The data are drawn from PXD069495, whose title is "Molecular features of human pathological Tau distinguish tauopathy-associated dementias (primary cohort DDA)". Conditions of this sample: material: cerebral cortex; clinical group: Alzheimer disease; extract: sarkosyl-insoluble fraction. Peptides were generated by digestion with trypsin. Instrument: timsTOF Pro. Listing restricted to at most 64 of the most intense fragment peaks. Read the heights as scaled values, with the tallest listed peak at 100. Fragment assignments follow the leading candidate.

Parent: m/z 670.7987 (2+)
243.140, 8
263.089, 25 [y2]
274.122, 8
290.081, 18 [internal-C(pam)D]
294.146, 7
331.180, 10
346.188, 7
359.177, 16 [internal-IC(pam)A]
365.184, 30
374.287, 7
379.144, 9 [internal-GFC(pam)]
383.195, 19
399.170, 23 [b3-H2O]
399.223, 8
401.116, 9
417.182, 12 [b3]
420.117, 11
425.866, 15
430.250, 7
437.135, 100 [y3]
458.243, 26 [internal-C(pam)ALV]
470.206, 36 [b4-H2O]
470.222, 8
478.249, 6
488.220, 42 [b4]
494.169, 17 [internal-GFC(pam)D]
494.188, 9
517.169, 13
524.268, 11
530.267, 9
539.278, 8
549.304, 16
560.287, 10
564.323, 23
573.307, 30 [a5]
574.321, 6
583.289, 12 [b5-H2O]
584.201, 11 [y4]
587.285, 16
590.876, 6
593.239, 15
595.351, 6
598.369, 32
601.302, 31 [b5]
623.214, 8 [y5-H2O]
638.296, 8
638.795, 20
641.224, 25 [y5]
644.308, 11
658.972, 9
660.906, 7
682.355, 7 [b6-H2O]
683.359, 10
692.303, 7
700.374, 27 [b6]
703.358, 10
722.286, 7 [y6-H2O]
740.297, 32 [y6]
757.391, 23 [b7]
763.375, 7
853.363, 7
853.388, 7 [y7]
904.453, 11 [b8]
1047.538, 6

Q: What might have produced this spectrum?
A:
#1 EIC(pam)ALVGFC(pam)DE (very strong, 99%)

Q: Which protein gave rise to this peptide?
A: Prosaposin (PSAP, P07602), residues 263 to 273.

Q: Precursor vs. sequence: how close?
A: That is an error of +3.0 ppm, since the calculated m/z is 670.7967.

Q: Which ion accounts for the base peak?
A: m/z 437.135 represents y3, namely the last 3 residues (CDE), charge 1+.